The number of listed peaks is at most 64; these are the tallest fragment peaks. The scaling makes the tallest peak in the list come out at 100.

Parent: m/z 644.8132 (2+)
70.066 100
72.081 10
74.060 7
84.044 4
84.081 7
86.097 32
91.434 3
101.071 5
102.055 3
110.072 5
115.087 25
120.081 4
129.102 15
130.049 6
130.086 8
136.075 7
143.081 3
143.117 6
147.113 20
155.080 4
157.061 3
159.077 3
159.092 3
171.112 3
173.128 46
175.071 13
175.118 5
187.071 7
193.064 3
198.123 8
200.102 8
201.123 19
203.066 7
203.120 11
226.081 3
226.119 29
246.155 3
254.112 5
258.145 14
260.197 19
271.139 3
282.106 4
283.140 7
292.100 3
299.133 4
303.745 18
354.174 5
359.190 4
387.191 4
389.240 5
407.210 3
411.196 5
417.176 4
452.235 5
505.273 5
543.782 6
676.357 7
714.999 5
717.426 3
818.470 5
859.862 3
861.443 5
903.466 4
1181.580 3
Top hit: DSPQGQTWELK (0.99)
Elemental formula: C56H85N15O20
Intensity explained: 46%
Bond coverage: 5 of 10
From protein: Cysteine--tRNA ligase (cysS, A0A3F3H0W4)
Measured neutral mass: 1287.612 Da
Order not shown by the fragments: D1-S2, P3-Q4, G5-W8
Explained peaks: 70.066 = P immonium; 86.097 = L/I immonium; 147.113 = y1; 260.197 = y2; 129.102 = y1-H2O; 175.071 = a2; 130.086 = y1-NH3; 74.060 = T immonium; 84.081 = K-NH3 immonium; 203.066 = b2; 283.140 = int PQG; 543.782 = y9²⁺; 101.071 = Q immonium; 861.443 = y7; 389.240 = y3; 411.196 = int PQGQ; 84.044 = E-H2O immonium; 417.176 = int TWE; 282.106 = b3-H2O; 159.092 = W immonium; 102.055 = E immonium
Likely co-fragmented peptide: AAGATVTLVAATSR, 2+, precursor 644.87. Ions: 143.081 = b2; 175.118 = y1; 200.102 = b3; 271.139 = b4; 505.273 = y5; 717.426 = y7; 818.470 = y8

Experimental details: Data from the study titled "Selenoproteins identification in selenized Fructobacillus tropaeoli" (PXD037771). The sample was sourced from Fructobacillus tropaeoli. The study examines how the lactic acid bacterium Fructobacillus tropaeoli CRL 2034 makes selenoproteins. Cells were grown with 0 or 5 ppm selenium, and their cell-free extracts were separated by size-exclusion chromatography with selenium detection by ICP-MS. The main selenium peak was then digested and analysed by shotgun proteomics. Experimental condition: strain: CRL 2034; material: cell-free extract; medium: MRSf; time: 24 h growth; extract: size-exclusion chromatography selenium peak fraction, trypsin digest. Digestion was done with trypsin. The mass spectrometer used was Q Exactive HF, with HCD as the fragmentation method.